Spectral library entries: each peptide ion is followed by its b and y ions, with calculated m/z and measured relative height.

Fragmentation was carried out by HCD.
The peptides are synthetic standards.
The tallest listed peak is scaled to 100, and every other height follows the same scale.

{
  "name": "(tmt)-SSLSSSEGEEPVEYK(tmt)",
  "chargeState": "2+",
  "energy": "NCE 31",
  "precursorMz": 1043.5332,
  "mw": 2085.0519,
  "peak_list": [[317.202,24,"b1"],[376.276,59,"y1"],[404.234,28,"b2"],[517.318,44,"b3"],[539.339,81,"y2"],[604.350,34,"b4"],[668.382,47,"y3"],[691.382,25,"b5"],[767.450,4,"y4"],[778.414,20,"b6"],[864.503,100,"y5"],[907.457,41,"b7"],[964.478,12,"b8"],[993.545,25,"y6"],[1093.521,33,"b9"],[1122.588,4,"y7"],[1179.609,32,"y8"],[1222.564,51,"b10"],[1308.652,5,"y9"],[1319.616,3,"b11"],[1395.684,7,"y10"],[1418.685,9,"b12"],[1482.716,5,"y11"],[1547.727,8,"b13"],[1569.748,6,"y12"]]
}

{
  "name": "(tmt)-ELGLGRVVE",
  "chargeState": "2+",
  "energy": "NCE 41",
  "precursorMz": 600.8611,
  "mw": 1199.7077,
  "peak_list": [[148.060,21,"y1"],[247.129,18,"y2"],[359.213,76,"b1"],[428.266,100,"b6^2"],[472.297,42,"b2"],[477.800,20,"b7^2"],[527.335,10,"b8^2"],[529.318,89,"b3"],[559.320,12,"y5"],[642.402,82,"b4"],[672.404,8,"y6"],[699.424,38,"b5"],[729.425,37,"y7"],[842.509,74,"y8"]]
}

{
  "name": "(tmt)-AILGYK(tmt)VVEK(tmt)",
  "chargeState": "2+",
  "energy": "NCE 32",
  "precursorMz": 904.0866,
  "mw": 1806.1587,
  "peak_list": [[301.207,67,"b1"],[376.276,80,"y1"],[414.291,100,"b2"],[505.318,46,"y2"],[527.375,74,"b3"],[530.860,13,"y5^2"],[552.863,12,"b6^2"],[584.397,28,"b4"],[602.397,12,"b7^2"],[604.387,35,"y3"],[612.392,11,"y6^2"],[640.903,35,"y7^2"],[651.931,28,"b8^2"],[697.445,41,"y8^2"],[703.455,35,"y4"],[716.452,37,"b9^2"],[747.460,23,"b5"],[753.987,55,"y9^2"],[1060.713,28,"y5"],[1104.718,27,"b6"],[1203.786,31,"b7"],[1223.776,9,"y6"],[1280.798,59,"y7"],[1302.855,22,"b8"],[1393.882,35,"y8"],[1431.898,30,"b9"],[1506.966,12,"y9"]]
}

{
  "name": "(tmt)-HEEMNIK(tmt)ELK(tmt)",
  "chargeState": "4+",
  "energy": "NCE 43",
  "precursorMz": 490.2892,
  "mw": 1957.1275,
  "peak_list": [[184.118,17,"b1^2"],[248.639,36,"b2^2"],[313.161,70,"b3^2"],[367.229,100,"b1"],[376.276,74,"y1"],[378.681,11,"b4^2"],[435.702,8,"b5^2"],[488.334,67,"y4^2"],[489.360,34,"y2"],[496.272,52,"b2"],[544.876,20,"y5^2"],[601.897,18,"y6^2"],[618.402,24,"y3"],[625.314,55,"b3"],[667.418,6,"y7^2"],[670.873,2,"b7^2"],[756.355,9,"b4"],[870.398,13,"b5"]]
}

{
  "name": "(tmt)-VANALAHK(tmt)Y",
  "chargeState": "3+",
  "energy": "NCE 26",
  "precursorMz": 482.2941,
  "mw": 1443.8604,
  "peak_list": [[182.081,2,"y1"],[329.239,3,"b1"],[338.703,61,"y3^2"],[374.221,23,"y4^2"],[400.276,4,"b2"],[430.763,6,"y5^2"],[453.772,29,"b7^2"],[466.282,3,"y6^2"],[514.319,23,"b3"],[539.339,71,"y2"],[558.822,4,"y8^2"],[585.356,100,"b4"],[676.398,62,"y3"],[698.440,47,"b5"],[747.435,49,"y4"],[769.477,81,"b6"],[860.519,3,"y5"]]
}

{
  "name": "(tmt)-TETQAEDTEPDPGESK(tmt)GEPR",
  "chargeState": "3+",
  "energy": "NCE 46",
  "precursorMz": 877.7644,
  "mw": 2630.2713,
  "peak_list": [[175.119,34,"y1"],[272.172,100,"y2"],[331.218,21,"b1"],[401.214,2,"y3"],[451.766,4,"y6^2"],[458.236,6,"y4"],[460.260,40,"b2"],[544.799,2,"y8^2"],[561.308,29,"b3"],[593.325,33,"y9^2"],[689.367,42,"b4"],[699.365,1,"y11^2"],[760.404,20,"b5"],[815.494,1,"y5"],[889.446,9,"b6"],[902.526,6,"y6"],[1004.473,20,"b7"],[1087.529,2,"b16^2"],[1088.590,3,"y8"],[1105.521,2,"b8"],[1185.642,22,"y9"],[1234.564,2,"b9"]]
}

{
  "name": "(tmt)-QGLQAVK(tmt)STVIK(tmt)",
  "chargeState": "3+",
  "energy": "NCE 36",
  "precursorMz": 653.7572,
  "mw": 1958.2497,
  "peak_list": [[358.229,62,"b1"],[376.276,75,"y1"],[415.250,25,"b2"],[489.360,57,"y2"],[528.334,35,"b3"],[567.387,44,"y6^2"],[588.428,29,"y3"],[592.382,72,"b7^2"],[616.921,28,"y7^2"],[635.898,38,"b8^2"],[652.439,33,"y8^2"],[656.393,41,"b4"],[686.422,51,"b9^2"],[689.476,27,"y4"],[716.469,38,"y9^2"],[727.430,44,"b5"],[735.956,68,"b10^2"],[773.011,16,"y10^2"],[776.508,69,"y5"],[792.498,51,"b11^2"],[801.521,100,"y11^2"],[826.498,36,"b6"],[1133.766,19,"y6"],[1183.756,5,"b7"],[1232.834,5,"y7"],[1270.788,3,"b8"],[1303.871,8,"y8"],[1431.930,3,"y9"],[1470.904,3,"b10"]]
}